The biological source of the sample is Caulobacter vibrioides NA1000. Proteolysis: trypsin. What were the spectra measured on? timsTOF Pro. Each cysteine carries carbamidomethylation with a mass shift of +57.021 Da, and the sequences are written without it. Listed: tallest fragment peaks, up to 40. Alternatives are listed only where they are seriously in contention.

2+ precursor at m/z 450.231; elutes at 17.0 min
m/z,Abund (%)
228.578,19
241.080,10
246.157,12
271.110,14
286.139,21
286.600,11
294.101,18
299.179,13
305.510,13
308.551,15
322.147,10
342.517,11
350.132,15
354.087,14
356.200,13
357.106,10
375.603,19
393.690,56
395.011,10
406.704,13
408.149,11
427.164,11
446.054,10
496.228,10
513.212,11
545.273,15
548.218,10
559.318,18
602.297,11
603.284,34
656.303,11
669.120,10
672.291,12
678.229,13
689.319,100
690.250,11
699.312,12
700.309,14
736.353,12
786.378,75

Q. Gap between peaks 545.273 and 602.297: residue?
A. The spacing of 57.024 matches glycine (G), whose residue mass is 57.021.

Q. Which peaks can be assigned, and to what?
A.
y2 246.16
y5 545.27
y6 602.30
y7 689.32
y8 786.38
y8^2 393.69
y7-NH3 672.29

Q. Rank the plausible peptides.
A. LPSGPSDAR
Est. probability: 0.99

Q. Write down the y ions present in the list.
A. y2, y5, y6, y7 and y8.